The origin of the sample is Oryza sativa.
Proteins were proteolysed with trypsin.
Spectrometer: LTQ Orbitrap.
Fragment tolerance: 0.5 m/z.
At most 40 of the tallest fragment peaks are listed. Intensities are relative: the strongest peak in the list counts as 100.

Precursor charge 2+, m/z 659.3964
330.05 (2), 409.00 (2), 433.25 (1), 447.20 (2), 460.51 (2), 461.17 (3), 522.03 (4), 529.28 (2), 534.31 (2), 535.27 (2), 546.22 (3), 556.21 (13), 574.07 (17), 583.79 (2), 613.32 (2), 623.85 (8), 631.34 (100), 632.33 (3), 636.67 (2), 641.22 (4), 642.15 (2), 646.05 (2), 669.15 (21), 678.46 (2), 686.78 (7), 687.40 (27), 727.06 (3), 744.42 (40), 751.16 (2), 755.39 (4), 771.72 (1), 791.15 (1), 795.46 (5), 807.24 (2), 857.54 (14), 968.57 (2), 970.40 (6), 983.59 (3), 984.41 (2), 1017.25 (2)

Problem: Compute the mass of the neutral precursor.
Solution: The value is 1316.778 Da, the product of (m/z − 1.00728) and 2.

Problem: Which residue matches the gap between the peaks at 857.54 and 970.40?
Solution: Between the peaks lies a gap of 112.86, matching leucine or isoleucine (L/I), for which the residue mass is 113.08.

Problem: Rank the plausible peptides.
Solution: FTVLLLPSGSQR 99%

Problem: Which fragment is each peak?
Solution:
- b4, 461.17
- y5, 534.31
- a5, 546.22
- b5-H2O, 556.21
- b5, 574.07
- y6, 631.34
- y6 M+1, 632.33
- b6, 687.40
- y7, 744.42
- y8, 857.54
- y9, 970.40

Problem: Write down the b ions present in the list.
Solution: b4, b5 and b6.